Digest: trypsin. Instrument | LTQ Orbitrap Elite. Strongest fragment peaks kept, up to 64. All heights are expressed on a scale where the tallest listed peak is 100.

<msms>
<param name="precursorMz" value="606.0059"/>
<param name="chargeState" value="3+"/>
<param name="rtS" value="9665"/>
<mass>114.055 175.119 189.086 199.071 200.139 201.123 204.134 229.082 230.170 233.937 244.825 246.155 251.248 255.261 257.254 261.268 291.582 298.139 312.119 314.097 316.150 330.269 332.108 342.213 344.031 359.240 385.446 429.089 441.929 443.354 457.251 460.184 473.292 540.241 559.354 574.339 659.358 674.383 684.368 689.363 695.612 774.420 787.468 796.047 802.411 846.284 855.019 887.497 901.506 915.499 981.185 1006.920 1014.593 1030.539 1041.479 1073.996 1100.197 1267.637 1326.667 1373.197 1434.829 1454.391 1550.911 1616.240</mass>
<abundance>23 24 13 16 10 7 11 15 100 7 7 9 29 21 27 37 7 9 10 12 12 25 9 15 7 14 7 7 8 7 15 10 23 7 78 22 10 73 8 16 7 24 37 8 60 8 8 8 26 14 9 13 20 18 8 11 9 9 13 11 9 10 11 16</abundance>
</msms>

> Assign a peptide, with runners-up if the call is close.
[Acetyl]-ADTDK[TMT6plex]LNIDSIIAR
Reliability: 0.99

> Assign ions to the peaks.
230.170 [tag ion] | 559.354 [y5+] | 674.383 [y6+] | 802.411 [b5+] | 787.468 [y7+] | 901.506 [y8+] | 774.420 [a5+] | 175.119 [y1+] | 114.055 [b1+] | 574.339 [internal TDK[TMT6plex]] | 1014.593 [y9+] | 689.363 [internal DTDK[TMT6plex]] | 229.082 [b2+] | 342.213 [y3-NH3+] | 359.240 [y3+] | 915.499 [b6+] | 1326.667 [b10-H2O+] | 316.150 [internal IDS] | 314.097 [internal DTD-H2O] | 312.119 [b3-H2O+] | 298.139 [internal IDS-H2O] | 332.108 [internal DTD] | 246.155 [y2+] | 887.497 [a6+]

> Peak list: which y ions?
y1, y2, y3, y5, y6, y7, y8 and y9.

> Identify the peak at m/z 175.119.
Identity of m/z 175.119: y1+ - the last residue (R), charge 1+.

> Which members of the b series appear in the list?
b1, b2, b5 and b6.

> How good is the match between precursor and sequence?
Error +1.0 ppm vs. calculated m/z 606.0053.